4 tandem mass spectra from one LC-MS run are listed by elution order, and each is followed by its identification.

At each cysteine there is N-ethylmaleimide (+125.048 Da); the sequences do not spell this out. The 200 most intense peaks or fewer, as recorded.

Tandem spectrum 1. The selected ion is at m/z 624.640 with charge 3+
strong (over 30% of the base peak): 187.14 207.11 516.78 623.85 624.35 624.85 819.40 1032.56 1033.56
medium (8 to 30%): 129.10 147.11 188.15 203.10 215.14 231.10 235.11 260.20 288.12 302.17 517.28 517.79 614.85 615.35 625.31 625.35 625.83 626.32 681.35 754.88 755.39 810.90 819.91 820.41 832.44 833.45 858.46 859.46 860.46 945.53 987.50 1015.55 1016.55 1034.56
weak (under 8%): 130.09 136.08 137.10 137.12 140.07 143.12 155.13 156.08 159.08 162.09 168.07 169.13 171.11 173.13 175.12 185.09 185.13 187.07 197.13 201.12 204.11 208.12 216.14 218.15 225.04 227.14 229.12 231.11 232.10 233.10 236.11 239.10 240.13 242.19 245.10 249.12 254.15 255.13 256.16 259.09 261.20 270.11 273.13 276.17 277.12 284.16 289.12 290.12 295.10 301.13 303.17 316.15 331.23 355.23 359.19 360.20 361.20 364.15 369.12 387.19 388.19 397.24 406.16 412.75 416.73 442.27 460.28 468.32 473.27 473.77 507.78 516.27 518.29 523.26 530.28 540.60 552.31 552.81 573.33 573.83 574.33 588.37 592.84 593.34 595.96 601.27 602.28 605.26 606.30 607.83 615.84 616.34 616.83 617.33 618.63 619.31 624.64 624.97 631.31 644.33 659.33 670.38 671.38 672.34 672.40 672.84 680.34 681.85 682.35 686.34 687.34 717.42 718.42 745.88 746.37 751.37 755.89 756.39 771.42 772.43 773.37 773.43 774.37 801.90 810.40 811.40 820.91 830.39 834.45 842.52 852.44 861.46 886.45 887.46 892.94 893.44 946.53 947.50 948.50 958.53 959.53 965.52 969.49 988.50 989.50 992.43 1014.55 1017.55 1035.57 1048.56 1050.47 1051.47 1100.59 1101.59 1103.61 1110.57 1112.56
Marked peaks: {"129.10": "y1-18", "130.09": "y1-17", "147.11": "y1", "201.12": "y2-17", "207.11": "a2", "208.12": "a2 13C", "218.15": "y2", "235.11": "b2", "236.11": "b2 13C", "331.23": "y3", "364.15": "b3", "406.16": "EFE internal", "507.78": "y10-18^2+", "516.78": "y10^2+", "517.28": "y10^2+ 13C", "517.79": "y10^2+ 13C2", "518.29": "y10^2+ 13C3", "552.31": "y11^2+", "552.81": "y11^2+ 13C", "607.83": "y12-18^2+", "616.83": "y12^2+", "617.33": "y12^2+ 13C", "618.63": "precursor-18^3+", "624.64": "precursor^3+", "624.97": "precursor^3+ 13C", "681.35": "y13^2+", "681.85": "y13^2+ 13C", "682.35": "y13^2+ 13C2", "745.88": "y14-18^2+", "754.88": "y14^2+", "755.39": "y14^2+ 13C", "755.89": "y14^2+ 13C2", "756.39": "y14^2+ 13C3", "810.40": "y15-18^2+", "810.90": "y15-18^2+ 13C", "811.40": "y15-18^2+ 13C2", "819.40": "y15^2+", "819.91": "y15^2+ 13C", "820.41": "y15^2+ 13C2", "820.91": "y15^2+ 13C3", "892.94": "y16^2+", "893.44": "y16^2+ 13C", "1015.55": "y10-17", "1103.61": "y11"}
Proposed peptides:
1. SFEFEEAGGSKKEDIAK, 0.98
PTMs: none
Calculated monoisotopic mass: 1870.8949 Da
Protein: LD12115p (Dmel\CG7289, Q9VQ60)
Probably co-isolated: TLSIDEKAEIK, charge 2, m/z 623.85; its peaks: b2 215.14, y2 260.20, b3 302.17, y4 460.28, b5 530.28, y5 588.37, b6 659.33, y6 717.42, y7 832.44, b8 858.46, y8 945.53, b9 987.50, y9 1032.56, b10 1100.59

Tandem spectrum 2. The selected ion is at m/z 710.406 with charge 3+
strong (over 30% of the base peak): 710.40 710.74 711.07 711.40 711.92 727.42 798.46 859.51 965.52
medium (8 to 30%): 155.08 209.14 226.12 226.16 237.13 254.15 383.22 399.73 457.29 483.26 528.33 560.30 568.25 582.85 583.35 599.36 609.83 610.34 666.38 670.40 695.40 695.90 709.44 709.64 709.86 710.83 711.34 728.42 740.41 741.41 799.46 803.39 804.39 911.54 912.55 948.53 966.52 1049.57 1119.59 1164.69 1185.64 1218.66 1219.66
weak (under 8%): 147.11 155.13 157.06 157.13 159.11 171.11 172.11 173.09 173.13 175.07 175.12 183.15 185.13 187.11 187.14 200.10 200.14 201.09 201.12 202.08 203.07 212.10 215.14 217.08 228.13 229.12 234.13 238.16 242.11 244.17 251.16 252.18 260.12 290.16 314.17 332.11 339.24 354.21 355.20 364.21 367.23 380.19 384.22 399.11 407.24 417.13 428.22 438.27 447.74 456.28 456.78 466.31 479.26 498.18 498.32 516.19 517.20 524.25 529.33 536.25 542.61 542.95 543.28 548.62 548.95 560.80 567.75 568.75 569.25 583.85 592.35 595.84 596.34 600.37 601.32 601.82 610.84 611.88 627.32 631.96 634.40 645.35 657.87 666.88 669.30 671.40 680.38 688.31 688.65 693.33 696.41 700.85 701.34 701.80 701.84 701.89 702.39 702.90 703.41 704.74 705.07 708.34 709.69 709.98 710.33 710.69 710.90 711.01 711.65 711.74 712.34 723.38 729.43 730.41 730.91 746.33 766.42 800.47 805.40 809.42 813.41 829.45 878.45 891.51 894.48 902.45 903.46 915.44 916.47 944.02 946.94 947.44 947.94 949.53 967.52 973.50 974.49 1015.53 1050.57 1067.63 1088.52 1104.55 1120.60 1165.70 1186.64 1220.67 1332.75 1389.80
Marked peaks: {"147.11": "y1", "155.08": "PG internal", "157.13": "IA-28 internal", "172.11": "AQ-28 internal", "185.13": "IA internal", "200.10": "AQ internal", "200.14": "b2", "226.12": "PGA internal", "226.16": "y2-18", "228.13": "NL internal", "244.17": "y2", "254.15": "PGV internal", "364.21": "y8^2+", "367.23": "PGVI internal", "380.19": "PGAPG internal", "399.73": "y9^2+", "438.27": "PGVIA internal", "447.74": "b9^2+", "456.28": "y10^2+", "456.78": "y10^2+ 13C", "457.29": "y4", "479.26": "PGAPGV internal", "483.26": "b10^2+", "528.33": "y5", "529.33": "y5 13C", "560.30": "b12^2+", "560.80": "b12^2+ 13C", "582.85": "y13^2+", "583.35": "y13^2+ 13C", "583.85": "y13^2+ 13C2", "599.36": "y6", "600.37": "y6 13C", "601.32": "b13-17^2+", "601.82": "b13-17^2+ 13C", "609.83": "b13^2+", "610.34": "b13^2+ 13C", "610.84": "b13^2+ 13C2", "627.32": "b6", "657.87": "b14-17^2+", "666.38": "b14^2+", "666.88": "b14^2+ 13C", "670.40": "y7", "671.40": "y7 13C", "695.40": "y16^2+", "695.90": "y16^2+ 13C", "696.41": "y16^2+ 13C2", "701.89": "b15^2+", "702.39": "b15^2+ 13C", "702.90": "b15^2+ 13C2", "710.40": "precursor^3+", "710.74": "precursor^3+ 13C", "723.38": "b7-17", "727.42": "y8", "728.42": "y8 13C", "729.43": "y8 13C2", "730.41": "b16^2+", "730.91": "b16^2+ 13C", "740.41": "b7", "741.41": "b7 13C", "798.46": "y9", "799.46": "y9 13C", "800.47": "y9 13C2", "894.48": "b9", "911.54": "y10", "912.55": "y10 13C", "965.52": "b10", "966.52": "b10 13C", "967.52": "b10 13C2", "1067.63": "y12", "1119.59": "b12", "1120.60": "b12 13C", "1164.69": "y13", "1218.66": "b13", "1219.66": "b13 13C", "1220.67": "b13 13C2", "1389.80": "y16"}
Proposed peptides:
1. KAQANNLPGAPGVIAGAAAGRPK, 0.99
PTMs: none
Calculated monoisotopic mass: 2128.1865 Da
Protein: Hyrax (hyx, Q9VHI1)

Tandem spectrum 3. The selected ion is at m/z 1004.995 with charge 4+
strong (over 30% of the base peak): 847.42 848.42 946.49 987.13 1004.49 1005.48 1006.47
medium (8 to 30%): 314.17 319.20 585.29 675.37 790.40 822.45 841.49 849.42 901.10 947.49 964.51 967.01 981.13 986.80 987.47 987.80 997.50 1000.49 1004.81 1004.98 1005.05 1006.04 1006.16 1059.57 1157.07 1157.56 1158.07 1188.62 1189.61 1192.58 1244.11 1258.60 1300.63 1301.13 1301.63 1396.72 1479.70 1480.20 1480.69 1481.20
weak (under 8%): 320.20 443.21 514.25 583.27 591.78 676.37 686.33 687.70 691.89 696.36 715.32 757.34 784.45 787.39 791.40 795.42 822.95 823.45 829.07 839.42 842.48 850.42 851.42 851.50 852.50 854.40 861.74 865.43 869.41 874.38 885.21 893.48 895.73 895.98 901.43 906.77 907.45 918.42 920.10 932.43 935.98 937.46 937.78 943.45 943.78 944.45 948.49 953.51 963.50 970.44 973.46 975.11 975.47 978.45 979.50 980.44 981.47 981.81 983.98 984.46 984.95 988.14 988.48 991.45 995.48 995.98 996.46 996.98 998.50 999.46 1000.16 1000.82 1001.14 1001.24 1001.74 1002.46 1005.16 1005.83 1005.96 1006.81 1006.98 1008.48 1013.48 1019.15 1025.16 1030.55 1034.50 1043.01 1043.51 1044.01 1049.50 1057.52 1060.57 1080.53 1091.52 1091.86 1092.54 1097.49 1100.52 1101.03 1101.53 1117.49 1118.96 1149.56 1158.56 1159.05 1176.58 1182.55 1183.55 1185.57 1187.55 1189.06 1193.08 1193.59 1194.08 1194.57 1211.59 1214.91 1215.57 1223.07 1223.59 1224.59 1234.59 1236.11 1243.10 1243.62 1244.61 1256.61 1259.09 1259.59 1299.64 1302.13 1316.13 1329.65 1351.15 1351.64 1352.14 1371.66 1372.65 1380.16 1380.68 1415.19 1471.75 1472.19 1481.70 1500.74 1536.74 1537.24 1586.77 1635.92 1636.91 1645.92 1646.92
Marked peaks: {"314.17": "b3", "319.20": "y3", "320.20": "y3 13C", "443.21": "b4", "514.25": "b5", "585.29": "b6", "675.37": "y7", "676.37": "y7 13C", "757.34": "b8", "790.40": "y8", "791.40": "y8 13C", "829.07": "b24^3+", "847.42": "y9", "848.42": "y9 13C", "849.42": "y9 13C2", "850.42": "y9 13C3", "901.10": "b26^3+", "901.43": "b26^3+ 13C", "946.49": "y10", "947.49": "y10 13C", "948.49": "y10 13C2", "986.80": "b28^3+", "987.13": "b28^3+ 13C", "987.47": "b28^3+ 13C2", "987.80": "b28^3+ 13C3", "1000.49": "precursor-18^4+", "1034.50": "b20-17^2+", "1043.01": "b20^2+", "1043.51": "b20^2+ 13C", "1044.01": "b20^2+ 13C2", "1057.52": "b30^3+", "1059.57": "y11", "1060.57": "y11 13C", "1091.52": "b21-18^2+", "1100.52": "b21^2+", "1101.03": "b21^2+ 13C", "1101.53": "b21^2+ 13C2", "1157.07": "b22^2+", "1157.56": "b22^2+ 13C", "1158.07": "b22^2+ 13C2", "1158.56": "b22^2+ 13C3", "1188.62": "y12", "1189.61": "y12 13C", "1192.58": "b23^2+", "1193.08": "b23^2+ 13C", "1193.59": "b23^2+ 13C2", "1234.59": "b24-17^2+", "1243.10": "b24^2+", "1256.61": "b13", "1299.64": "y13-17", "1300.63": "b25^2+", "1301.13": "b25^2+ 13C", "1301.63": "b25^2+ 13C2", "1302.13": "b25^2+ 13C3", "1351.15": "b26^2+", "1351.64": "b26^2+ 13C", "1352.14": "b26^2+ 13C2", "1415.19": "b27^2+", "1479.70": "b28^2+", "1480.20": "b28^2+ 13C", "1480.69": "b28^2+ 13C2", "1481.20": "b28^2+ 13C3", "1586.77": "y30-17^2+"}
Proposed peptides:
1. AELEAAGDASNVKNEKEQTVDIATDTQELVGDGDAITAK, 0.90
PTMs: none
Calculated monoisotopic mass: 4015.9346 Da
Protein: GH01188p (Dmel\CG5886, Q9VBL3)

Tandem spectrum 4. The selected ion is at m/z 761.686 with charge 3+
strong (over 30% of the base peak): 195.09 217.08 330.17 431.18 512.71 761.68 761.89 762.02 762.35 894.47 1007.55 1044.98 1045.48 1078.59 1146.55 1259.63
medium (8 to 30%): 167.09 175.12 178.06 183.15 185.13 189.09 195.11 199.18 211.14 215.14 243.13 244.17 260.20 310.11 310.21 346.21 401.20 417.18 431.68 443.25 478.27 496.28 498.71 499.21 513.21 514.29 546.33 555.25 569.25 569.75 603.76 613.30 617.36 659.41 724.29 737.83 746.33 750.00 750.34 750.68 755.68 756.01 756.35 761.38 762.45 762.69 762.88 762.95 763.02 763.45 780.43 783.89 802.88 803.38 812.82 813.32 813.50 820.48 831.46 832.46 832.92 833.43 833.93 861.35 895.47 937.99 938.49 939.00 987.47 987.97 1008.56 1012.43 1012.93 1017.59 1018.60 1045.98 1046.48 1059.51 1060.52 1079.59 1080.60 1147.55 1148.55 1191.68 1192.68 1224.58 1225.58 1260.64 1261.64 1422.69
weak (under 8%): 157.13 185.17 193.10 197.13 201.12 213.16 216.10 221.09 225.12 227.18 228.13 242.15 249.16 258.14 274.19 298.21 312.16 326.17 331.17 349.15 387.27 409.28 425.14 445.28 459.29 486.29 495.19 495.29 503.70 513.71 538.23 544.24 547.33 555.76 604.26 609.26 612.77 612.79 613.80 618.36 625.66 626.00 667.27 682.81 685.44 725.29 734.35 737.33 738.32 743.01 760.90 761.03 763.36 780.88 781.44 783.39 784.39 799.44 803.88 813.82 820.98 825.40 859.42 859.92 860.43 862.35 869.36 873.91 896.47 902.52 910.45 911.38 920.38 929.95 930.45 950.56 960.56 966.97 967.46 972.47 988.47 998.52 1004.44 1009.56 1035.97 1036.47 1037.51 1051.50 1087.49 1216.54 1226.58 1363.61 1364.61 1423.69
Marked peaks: {"167.09": "a2", "195.09": "b2", "260.20": "y2", "310.11": "b3", "425.14": "b4", "431.18": "b8^2+", "431.68": "b8^2+ 13C", "445.28": "y4", "503.70": "b9-18^2+", "512.71": "b9^2+", "513.21": "b9^2+ 13C", "513.71": "b9^2+ 13C2", "538.23": "b5", "546.33": "y5", "547.33": "y5 13C", "569.25": "b10^2+", "569.75": "b10^2+ 13C", "603.76": "b11-18^2+", "604.26": "b11-18^2+ 13C", "609.26": "b6", "612.77": "b11^2+", "659.41": "y6", "724.29": "b7", "725.29": "b7 13C", "755.68": "precursor-18^3+", "756.01": "precursor-18^3+ 13C", "756.35": "precursor-18^3+ 13C2", "761.68": "precursor^3+", "762.02": "precursor^3+ 13C", "762.35": "precursor^3+ 13C2", "762.69": "precursor^3+ 13C3", "812.82": "b14^2+", "813.32": "b14^2+ 13C", "813.82": "b14^2+ 13C2", "831.46": "y8", "832.46": "y8 13C", "861.35": "b8", "862.35": "b8 13C", "869.36": "b15^2+", "929.95": "y16^2+", "930.45": "y16^2+ 13C", "987.47": "y17^2+", "987.97": "y17^2+ 13C", "988.47": "y17^2+ 13C2", "1012.43": "b18^2+", "1012.93": "b18^2+ 13C", "1035.97": "y18-18^2+", "1036.47": "y18-18^2+ 13C", "1044.98": "y18^2+", "1045.48": "y18^2+ 13C", "1045.98": "y18^2+ 13C2", "1046.48": "y18^2+ 13C3", "1059.51": "y9", "1060.52": "y9 13C", "1146.55": "y10", "1147.55": "y10 13C", "1148.55": "y10 13C2", "1259.63": "y11", "1260.64": "y11 13C", "1261.64": "y11 13C2", "1422.69": "y12", "1423.69": "y12 13C"}
Proposed peptides:
1. GHDDLADHYLSCGDLTNALK, 0.99
PTMs: only the fixed ones
Calculated monoisotopic mass: 2282.0274 Da
Protein: COP9 signalosome complex subunit 1b (CSN1b, Q9VVU5)
Probably co-isolated: SELLALNYASLAQK, charge 2, m/z 760.92; its peaks: b2 217.08, b3 330.17, y3 346.21, b4 443.25, y4 459.29, b5 514.29, y6 617.36, y8 894.47, y9 1007.55, y10 1078.59, y11 1191.68

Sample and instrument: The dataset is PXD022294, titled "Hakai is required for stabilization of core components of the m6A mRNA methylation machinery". Sample organism: Drosophila melanogaster. Sample conditions: strain: S2R+; material: cells; silac mix: Hakai knockdown (heavy) vs lacZ control knockdown (light), forward. The peptides result from digestion with trypsin. Run on Q Exactive Plus, fragmented with HCD.